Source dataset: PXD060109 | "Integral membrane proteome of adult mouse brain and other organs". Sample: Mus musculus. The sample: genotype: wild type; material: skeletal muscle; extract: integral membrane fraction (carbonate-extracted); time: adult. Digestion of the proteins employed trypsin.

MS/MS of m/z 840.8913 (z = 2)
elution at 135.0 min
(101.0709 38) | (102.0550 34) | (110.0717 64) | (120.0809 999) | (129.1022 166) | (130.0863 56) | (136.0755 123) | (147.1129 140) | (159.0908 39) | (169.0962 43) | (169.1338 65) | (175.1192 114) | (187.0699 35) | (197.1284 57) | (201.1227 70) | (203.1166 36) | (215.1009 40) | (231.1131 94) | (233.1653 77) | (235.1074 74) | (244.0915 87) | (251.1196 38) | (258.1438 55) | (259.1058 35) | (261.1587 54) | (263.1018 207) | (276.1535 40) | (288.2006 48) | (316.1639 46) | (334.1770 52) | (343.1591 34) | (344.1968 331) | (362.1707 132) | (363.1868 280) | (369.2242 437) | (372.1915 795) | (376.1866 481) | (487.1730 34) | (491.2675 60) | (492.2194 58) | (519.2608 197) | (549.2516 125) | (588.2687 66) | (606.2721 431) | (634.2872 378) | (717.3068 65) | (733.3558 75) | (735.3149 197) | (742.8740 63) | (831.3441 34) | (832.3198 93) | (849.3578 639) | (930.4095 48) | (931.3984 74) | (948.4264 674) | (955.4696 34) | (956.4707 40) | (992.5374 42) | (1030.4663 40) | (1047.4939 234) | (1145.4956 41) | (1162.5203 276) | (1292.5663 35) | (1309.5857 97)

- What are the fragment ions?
  y1 +K (147.11) | y2 +E (276.15) | y3 +S (363.19) | y5 +GE (549.25) | y6 +G (606.27) | y7 +E (735.31) | y8 +N (849.36) | y9 +V (948.43) | y10 +V (1047.49) | y11 +D (1162.52) | y12 +F (1309.59) | b2 +[-17.0265]-QF (259.11) | b3 +I (372.19) | b4 +F (519.26) | b5 +D (634.29) | b6 +V (733.36) | y1-H2O (129.10) | y1-NH3 (130.09) | y2-H2O (258.14) | y7-H2O (717.31) | y8-H2O (831.34) | y9-H2O (930.41) | y9-NH3 (931.40) | y10-NH3 (1030.47) | y11-NH3 (1145.50) | y12-NH3 (1292.57) | a2 (231.11) | a3 (344.20) | a4 (491.27) | int. EG (187.07) | int. DV (215.10) | int. FI-CO (233.17) | int. FD-CO (235.11) | int. NE (244.09) | int. FI (261.16) | int. FD (263.10) | int. VNE (343.16) | int. FDV (362.17) | int. IFD (376.19) | imm. Q (101.07) | imm. E (102.06) | imm. F (120.08)

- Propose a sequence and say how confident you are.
  [-17.0265]-QFIFDVVNEGGESEK, firm

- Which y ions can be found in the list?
  y1, y2, y3, y5, y6, y7, y8, y9, y10, y11 and y12.

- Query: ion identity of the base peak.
  m/z 120.0809 corresponds to imm. F, i.e. the immonium ion of phenylalanine.